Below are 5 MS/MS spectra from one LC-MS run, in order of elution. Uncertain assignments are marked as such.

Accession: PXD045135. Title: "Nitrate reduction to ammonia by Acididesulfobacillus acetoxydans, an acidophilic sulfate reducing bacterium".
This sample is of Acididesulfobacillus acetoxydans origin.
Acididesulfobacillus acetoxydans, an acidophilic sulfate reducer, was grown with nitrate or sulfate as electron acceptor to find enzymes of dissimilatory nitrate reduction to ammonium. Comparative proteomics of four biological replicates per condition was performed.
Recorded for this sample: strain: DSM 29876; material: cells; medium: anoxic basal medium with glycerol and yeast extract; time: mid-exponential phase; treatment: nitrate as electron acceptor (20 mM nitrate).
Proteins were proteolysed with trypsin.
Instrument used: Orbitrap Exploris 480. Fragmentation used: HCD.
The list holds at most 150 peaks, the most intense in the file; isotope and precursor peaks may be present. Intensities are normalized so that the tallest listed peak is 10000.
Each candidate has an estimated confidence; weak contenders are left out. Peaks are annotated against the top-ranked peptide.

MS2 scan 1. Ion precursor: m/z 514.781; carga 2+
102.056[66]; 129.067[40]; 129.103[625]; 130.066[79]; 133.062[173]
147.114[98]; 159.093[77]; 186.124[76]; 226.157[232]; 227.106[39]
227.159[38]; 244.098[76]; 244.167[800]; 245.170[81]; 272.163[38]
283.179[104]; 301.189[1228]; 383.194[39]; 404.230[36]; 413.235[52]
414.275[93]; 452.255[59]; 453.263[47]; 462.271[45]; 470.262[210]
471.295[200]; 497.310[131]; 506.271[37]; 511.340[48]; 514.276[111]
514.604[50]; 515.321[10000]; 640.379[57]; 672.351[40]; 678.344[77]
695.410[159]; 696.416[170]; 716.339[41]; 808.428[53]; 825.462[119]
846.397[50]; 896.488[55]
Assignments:
* 102.056 = E immonium
* 133.062 = y2
* 404.230 = b7-H2O++
* 413.235 = b7++
* 506.271 = precursor-NH3++
* 511.340 = b4
* 640.379 = b5
* 808.428 = b7-NH3
* 825.462 = b7
* 896.488 = b8
Assignment: IRQLEQGAGG
Est. probability: 90%
Alternatives: -
Intensity explained: 4%
Backbone bonds with an ion: 4 of 9
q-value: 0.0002
Measured neutral mass: 1027.547 Da

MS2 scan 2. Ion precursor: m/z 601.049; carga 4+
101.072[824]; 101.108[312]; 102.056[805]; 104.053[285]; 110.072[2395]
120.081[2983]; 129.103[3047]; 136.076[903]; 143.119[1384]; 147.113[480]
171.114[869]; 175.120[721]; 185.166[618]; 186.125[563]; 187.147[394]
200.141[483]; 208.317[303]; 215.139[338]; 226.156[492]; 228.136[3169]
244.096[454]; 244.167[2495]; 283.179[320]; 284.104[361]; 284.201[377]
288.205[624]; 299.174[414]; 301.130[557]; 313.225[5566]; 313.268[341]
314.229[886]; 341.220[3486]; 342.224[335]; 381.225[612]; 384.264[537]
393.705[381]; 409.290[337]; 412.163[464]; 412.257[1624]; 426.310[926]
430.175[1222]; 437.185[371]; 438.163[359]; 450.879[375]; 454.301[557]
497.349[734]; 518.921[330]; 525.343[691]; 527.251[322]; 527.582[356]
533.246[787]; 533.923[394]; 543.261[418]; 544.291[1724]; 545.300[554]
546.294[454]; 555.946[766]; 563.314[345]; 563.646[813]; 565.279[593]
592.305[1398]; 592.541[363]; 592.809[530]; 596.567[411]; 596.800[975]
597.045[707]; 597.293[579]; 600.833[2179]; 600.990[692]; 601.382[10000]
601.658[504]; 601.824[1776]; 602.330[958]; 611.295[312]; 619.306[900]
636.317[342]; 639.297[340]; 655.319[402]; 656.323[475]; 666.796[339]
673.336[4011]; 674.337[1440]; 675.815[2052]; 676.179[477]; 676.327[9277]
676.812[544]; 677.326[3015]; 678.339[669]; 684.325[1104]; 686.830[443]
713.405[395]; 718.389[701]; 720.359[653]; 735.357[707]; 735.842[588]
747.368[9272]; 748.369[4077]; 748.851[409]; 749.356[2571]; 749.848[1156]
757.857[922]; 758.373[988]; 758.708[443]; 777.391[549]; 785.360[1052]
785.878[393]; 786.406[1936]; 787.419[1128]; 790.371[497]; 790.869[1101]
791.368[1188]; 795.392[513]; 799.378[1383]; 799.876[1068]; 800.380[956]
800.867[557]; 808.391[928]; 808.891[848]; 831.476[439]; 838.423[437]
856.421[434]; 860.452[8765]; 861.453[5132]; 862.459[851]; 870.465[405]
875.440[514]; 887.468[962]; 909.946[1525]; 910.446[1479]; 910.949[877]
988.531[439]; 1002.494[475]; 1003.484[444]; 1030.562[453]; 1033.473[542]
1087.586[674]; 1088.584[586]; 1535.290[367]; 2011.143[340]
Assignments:
* 101.072 = a1
* 101.108 = K immonium
* 102.056 = E immonium
* 110.072 = H immonium
* 120.081 = F immonium
* 129.103 = y1-H2O
* 136.076 = Y immonium
* 147.113 = y1
* 226.156 = y2-H2O
* 244.096 = b2
* 244.167 = y2
* 283.179 = int. PGK
* 381.225 = y3
* 412.163 = int. EYH-H2O
* 430.175 = int. EYH
* 437.185 = b5-H2O
* 438.163 = b5-NH3
* 543.261 = int. IEYH
* 544.291 = y4
* 565.279 = b6-H2O
* 596.800 = precursor-NH3++++
* 597.045 = precursor-NH3++++ 13C
* 597.293 = precursor-NH3++++ 13C2
* 611.295 = b11-NH3++
* 655.319 = y5-H2O
* 673.336 = y5
* 674.337 = y5 13C
* 675.815 = b12-NH3++
* 684.325 = b12++
* 748.851 = b13-H2O++
* 749.356 = b8-H2O
* 757.857 = b13++
* 758.373 = y19+++
* 758.708 = y19+++ 13C
* 785.360 = int. PSRWEE
* 786.406 = y6
* 799.378 = b14-H2O++
* 799.876 = b14-H2O++ 13C
* 800.380 = b14-H2O++ 13C2
* 808.391 = b14++
* 808.891 = b14++ 13C
* 856.421 = b15-NH3++
* 887.468 = y7
* 909.946 = y14++
* 910.446 = y14++ 13C
* 910.949 = y14++ 13C2
* 1002.494 = y16++
Assignment: QDGPGKPSRWEEFTIEYHPK
Est. probability: 99%
Alternatives: -
Intensity explained: 32%
Backbone bonds with an ion: 12 of 19
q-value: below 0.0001
Measured neutral mass: 2400.167 Da
Another precursor seems to contribute: LGGILAGSDELR, charge 2, m/z 600.84; its peaks: b2 171.114, y1 175.120, b3 228.136, y2 288.205, b4 341.220, b5 454.301, b6 525.343, y5 619.306, y6 676.327, y7 747.368, y8 860.452, y10 1030.562

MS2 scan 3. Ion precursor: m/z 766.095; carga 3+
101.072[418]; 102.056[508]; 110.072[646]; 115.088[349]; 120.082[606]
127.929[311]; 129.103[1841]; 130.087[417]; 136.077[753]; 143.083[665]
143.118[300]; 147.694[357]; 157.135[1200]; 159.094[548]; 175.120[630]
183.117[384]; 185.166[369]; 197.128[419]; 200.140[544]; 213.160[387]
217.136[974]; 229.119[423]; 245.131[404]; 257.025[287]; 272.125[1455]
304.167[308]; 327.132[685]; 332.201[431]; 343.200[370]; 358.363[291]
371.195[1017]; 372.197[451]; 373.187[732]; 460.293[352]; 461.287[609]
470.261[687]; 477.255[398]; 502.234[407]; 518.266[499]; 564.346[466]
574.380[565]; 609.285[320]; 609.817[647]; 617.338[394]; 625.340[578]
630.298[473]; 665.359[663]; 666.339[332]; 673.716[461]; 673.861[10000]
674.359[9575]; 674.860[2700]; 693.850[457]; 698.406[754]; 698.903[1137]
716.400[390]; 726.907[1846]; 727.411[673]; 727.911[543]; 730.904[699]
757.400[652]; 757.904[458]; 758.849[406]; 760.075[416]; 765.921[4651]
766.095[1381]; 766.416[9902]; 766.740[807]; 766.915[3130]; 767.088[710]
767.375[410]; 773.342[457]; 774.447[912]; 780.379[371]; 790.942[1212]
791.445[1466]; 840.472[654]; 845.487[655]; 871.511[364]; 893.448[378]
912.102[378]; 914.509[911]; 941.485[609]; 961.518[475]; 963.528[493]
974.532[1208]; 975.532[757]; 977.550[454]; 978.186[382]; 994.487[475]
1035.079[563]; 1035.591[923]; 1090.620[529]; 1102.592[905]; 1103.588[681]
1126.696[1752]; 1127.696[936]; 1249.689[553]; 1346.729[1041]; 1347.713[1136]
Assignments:
* 101.072 = Q immonium
* 102.056 = E immonium
* 115.088 = a2
* 120.082 = F immonium
* 129.103 = y1-H2O
* 130.087 = y1-NH3
* 143.083 = b2
* 272.125 = b3
* 304.167 = int. FVG
* 327.132 = int. GPGD
* 332.201 = y3
* 343.200 = a4
* 371.195 = b4
* 372.197 = b4 13C
* 460.293 = y4
* 470.261 = b5
* 617.338 = b6
* 698.406 = y13++
* 698.903 = y13++ 13C
* 716.400 = b7
* 726.907 = y14++
* 727.411 = y14++ 13C
* 727.911 = y14++ 13C2
* 760.075 = precursor-H2O+++
* 766.095 = precursor+++
* 790.942 = y16++
* 791.445 = y16++ 13C
* 840.472 = y17++
* 963.528 = y19++
* 974.532 = b20-NH3++
* 1126.696 = y10
* 1127.696 = y10 13C
Assignment: AAEVVFVGAGPGDPELITLKGQK
Est. probability: 90%
Alternatives: -
Intensity explained: 26%
Backbone bonds with an ion: 11 of 22
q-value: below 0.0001
Measured neutral mass: 2295.263 Da

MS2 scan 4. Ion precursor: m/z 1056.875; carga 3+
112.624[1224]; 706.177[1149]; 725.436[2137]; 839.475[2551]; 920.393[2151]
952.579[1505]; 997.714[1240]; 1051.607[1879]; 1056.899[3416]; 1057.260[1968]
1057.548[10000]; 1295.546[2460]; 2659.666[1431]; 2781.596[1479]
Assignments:
* 725.436 = y7
* 839.475 = y8
* 920.393 = b7
* 1051.607 = y10
* 1295.546 = b10
Assignment: IM(ox)RQEDMPFMPDGTPIEIVLNPLGVPSR
Est. probability: 30%
Alternatives: IMRQEDM(ox)PFMPDGTPIEIVLNPLGVPSR (prob. 30%)
Measured neutral mass: 3167.603 Da

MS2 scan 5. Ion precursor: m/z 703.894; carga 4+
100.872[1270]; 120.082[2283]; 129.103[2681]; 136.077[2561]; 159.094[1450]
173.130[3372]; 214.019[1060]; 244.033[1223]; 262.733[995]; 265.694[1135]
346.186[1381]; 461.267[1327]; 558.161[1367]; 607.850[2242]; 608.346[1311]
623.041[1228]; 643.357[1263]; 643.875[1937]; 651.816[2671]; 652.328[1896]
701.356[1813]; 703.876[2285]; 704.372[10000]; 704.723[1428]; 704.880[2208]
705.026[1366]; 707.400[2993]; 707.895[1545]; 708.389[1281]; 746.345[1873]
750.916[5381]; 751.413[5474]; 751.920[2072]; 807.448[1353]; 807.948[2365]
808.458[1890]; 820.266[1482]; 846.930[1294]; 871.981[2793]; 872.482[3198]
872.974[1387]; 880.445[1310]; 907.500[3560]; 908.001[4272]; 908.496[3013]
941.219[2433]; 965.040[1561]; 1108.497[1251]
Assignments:
* 173.130 = a2
* 607.850 = y11++
* 608.346 = y11++ 13C
* 707.400 = y13++
* 750.916 = y14++
* 751.413 = y14++ 13C
* 751.920 = y14++ 13C2
* 871.981 = y16++
* 872.482 = y16++ 13C
* 907.500 = y17++
* 908.001 = y17++ 13C
* 908.496 = y17++ 13C2
Assignment: SLNALNTATLAELSQALTALAEDRAVR
Est. probability: 90%
Alternatives: -
Intensity explained: 37%
Backbone bonds with an ion: 5 of 26
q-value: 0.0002
Measured neutral mass: 2811.547 Da